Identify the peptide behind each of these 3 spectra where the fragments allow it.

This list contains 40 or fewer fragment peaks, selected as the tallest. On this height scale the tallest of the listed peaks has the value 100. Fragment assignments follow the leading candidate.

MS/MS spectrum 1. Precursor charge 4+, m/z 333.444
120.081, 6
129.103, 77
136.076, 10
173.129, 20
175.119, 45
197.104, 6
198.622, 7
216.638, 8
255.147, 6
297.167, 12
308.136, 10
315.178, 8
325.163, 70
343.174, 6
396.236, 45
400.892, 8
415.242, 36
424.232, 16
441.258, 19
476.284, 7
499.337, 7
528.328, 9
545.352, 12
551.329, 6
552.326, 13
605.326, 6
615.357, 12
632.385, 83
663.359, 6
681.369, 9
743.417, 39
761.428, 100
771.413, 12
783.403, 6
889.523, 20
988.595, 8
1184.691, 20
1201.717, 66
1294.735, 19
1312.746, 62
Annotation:
175.119 → y1
216.638 → y3^2
545.352 → y4
632.385 → y5
761.428 → y6
889.523 → y7
988.595 → y8
1201.717 → y10
343.174 → b3
415.242 → y3-NH3
528.328 → y4-NH3
615.357 → y5-NH3
743.417 → y6-H2O
1184.691 → y10-NH3
325.163 → b3-H2O
424.232 → b4-H2O
552.326 → b5-H2O
681.369 → b6-H2O
315.178 → a3
Putative peptide: EGRVKESITRR
Confidence: secure
Not ruled out: none

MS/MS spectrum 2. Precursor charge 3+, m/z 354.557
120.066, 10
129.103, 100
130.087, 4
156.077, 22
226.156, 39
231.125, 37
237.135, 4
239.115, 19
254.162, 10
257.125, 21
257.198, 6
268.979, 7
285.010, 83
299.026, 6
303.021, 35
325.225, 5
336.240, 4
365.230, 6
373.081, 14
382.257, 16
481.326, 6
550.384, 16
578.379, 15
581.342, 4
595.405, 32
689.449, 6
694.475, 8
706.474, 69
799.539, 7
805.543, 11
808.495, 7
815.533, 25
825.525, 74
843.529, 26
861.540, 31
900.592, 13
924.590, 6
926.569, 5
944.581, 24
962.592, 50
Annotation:
120.066 → y1
257.125 → y2
581.342 → y5
962.592 → y8
481.326 → b4
578.379 → b5
805.543 → b7
239.115 → y2-H2O
944.581 → y8-H2O
924.590 → b8-H2O
550.384 → a5
Putative peptide: VPRKPVKHT
Confidence: secure
Not ruled out: none

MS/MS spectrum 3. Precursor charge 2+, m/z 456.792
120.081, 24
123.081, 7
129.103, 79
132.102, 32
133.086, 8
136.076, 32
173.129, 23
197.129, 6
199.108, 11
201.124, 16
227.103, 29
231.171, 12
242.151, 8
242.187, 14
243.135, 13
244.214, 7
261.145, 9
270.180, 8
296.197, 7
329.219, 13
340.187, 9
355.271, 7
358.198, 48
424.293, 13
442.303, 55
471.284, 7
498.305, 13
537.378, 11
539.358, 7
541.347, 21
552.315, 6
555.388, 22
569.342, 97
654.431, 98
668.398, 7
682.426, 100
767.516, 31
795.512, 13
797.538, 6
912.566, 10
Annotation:
132.102 → y1
261.145 → y2
358.198 → y3
471.284 → y4
201.124 → b2
442.303 → b4
555.388 → b5
243.135 → y2-H2O
340.187 → y3-H2O
296.197 → b3-H2O
424.293 → b4-H2O
537.378 → b5-H2O
173.129 → a2
329.219 → int SLK
355.271 → int LKI
Putative peptide: LSLKIPEI
Confidence: favoured
Not ruled out: LLKSLPEL [outside chance]
Different peptides fit this precursor.

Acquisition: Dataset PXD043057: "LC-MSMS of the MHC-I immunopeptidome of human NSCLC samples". Origin (species): Homo sapiens. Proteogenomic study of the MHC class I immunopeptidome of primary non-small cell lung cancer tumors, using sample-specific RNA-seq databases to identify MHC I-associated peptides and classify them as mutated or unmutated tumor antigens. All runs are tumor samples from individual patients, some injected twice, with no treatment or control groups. These are peptides measured without any protease digest. Run on orbitrap.